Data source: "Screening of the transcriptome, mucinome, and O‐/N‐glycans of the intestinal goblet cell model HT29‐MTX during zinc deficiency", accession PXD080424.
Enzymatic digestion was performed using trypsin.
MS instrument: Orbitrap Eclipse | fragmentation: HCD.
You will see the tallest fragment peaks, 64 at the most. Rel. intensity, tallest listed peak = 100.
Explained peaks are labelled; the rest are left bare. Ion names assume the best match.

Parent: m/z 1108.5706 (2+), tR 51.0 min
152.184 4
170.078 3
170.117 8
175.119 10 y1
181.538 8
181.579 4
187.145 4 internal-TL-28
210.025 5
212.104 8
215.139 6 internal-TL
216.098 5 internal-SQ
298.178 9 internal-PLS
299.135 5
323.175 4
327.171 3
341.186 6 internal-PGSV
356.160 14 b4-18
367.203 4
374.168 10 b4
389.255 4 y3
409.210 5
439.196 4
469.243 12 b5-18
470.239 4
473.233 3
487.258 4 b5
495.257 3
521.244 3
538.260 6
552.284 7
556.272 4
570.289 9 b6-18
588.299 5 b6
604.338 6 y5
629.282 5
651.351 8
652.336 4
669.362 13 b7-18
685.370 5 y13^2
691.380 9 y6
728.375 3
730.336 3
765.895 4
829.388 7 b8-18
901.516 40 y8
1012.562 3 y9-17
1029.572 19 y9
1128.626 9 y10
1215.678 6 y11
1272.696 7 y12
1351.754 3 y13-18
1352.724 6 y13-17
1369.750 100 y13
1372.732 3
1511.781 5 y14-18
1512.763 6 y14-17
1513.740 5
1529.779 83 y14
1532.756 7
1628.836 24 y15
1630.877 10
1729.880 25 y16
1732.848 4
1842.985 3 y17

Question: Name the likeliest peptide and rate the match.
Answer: GSQTLTVC[Carbamidomethyl]PGSVQPLSSQTLR (very strong, 99%)

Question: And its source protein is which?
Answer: Chondroitin sulfate proteoglycan 4 (CSPG4, Q6UVK1), residues 1586 to 1606.

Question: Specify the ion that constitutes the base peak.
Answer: The ion at m/z 1369.750 is y13, corresponding to the last 13 residues (PGSVQPLSSQTLR), charge 1+.

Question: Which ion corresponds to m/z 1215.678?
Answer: The peak at m/z 1215.678 comes from y11, that is, the last 11 residues (SVQPLSSQTLR), charge 1+.